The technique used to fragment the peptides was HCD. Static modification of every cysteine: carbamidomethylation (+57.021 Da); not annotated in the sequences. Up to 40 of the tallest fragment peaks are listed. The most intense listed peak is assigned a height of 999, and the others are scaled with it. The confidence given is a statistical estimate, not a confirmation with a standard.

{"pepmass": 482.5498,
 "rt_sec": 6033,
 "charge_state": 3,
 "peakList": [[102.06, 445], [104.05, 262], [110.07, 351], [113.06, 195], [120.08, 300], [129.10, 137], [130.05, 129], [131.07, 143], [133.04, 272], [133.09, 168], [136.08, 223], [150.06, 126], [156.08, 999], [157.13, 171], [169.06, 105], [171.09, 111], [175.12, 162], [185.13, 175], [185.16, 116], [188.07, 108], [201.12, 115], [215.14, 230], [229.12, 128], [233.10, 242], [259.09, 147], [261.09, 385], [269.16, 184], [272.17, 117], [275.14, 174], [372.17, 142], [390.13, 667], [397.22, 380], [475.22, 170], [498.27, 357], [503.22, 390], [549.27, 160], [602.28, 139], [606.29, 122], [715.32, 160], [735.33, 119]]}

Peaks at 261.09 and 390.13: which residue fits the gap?
Subtraction gives 129.04, which matches the residue mass of glutamate (E) (129.04).

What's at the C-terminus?
Histidine (H)

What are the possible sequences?
MEEIVEGCTGALH
Conf.: 99%
Close rivals: none in contention

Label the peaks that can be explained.
156.08 (y_1); 390.13 (b_3); 102.06 (E immonium); 503.22 (b_4); 261.09 (b_2); 397.22 (y_4); 498.27 (y_5); 110.07 (H immonium); 133.04 (C(cam) immonium); 104.05 (M immonium); 233.10 (a_2); 269.16 (y_2); 185.13 (internal AL); 157.13 (internal AL-CO); 475.22 (a_4); 715.32 (y_7); 259.09 (internal EE); 372.17 (internal EEI); 602.28 (b_5); 229.12 (internal VE); 201.12 (internal VE-CO)

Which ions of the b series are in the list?
b2, b3, b4 and b5.

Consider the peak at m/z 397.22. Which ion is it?
The peak at m/z 397.22 is y_4: the last 4 residues (GALH), charge 1+.

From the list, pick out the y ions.
y1, y2, y4, y5 and y7.

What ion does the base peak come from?
m/z 156.08 is y_1: the last residue (H), charge 1+.